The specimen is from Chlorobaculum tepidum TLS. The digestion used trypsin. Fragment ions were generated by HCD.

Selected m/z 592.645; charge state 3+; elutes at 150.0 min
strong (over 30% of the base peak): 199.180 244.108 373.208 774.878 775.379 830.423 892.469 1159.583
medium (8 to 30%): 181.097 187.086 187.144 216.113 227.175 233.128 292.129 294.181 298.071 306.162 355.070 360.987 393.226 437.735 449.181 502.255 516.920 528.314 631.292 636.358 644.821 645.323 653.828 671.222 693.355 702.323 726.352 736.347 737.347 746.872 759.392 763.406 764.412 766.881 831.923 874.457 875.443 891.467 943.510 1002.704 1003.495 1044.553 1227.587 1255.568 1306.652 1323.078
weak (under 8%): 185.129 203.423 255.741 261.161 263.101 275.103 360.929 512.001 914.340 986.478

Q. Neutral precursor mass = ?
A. A neutral mass of 1774.913 Da follows from (m/z − 1.00728) × 3.

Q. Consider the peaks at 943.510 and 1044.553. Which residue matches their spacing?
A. The spacing comes out at 101.043. That corresponds to threonine (T), residue mass 101.048.

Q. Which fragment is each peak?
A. 185.129: int(IA); 199.180: a2; 216.113: int(GW-28); 227.175: b2; 244.108: int(GW); 263.101: int(FD); 373.208: y3; 449.181: int(WFD); 502.255: y4; 631.292: y5; 644.821: y11-18^2+; 645.323: y11-17^2+; 653.828: y11^2+; 693.355: b12-18^2+; 746.872: y12^2+; 759.392: y6; 775.379: y13^2+; 830.423: y7; 831.923: y14^2+; 943.510: y8; 1044.553: y9; 1159.583: y10; 1306.652: y11

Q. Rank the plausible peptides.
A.
1. LLGWFDTIAKEEPEK, probability 0.99

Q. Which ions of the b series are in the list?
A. b2.

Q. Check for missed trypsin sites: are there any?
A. 1 in total, after K10.

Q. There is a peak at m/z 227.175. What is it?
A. The peak at m/z 227.175 comes from b2, that is, the first 2 residues (LL), charge 1+.

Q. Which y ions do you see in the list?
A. y3, y4, y5, y6, y7, y8, y9, y10, y11, y12, y13 and y14.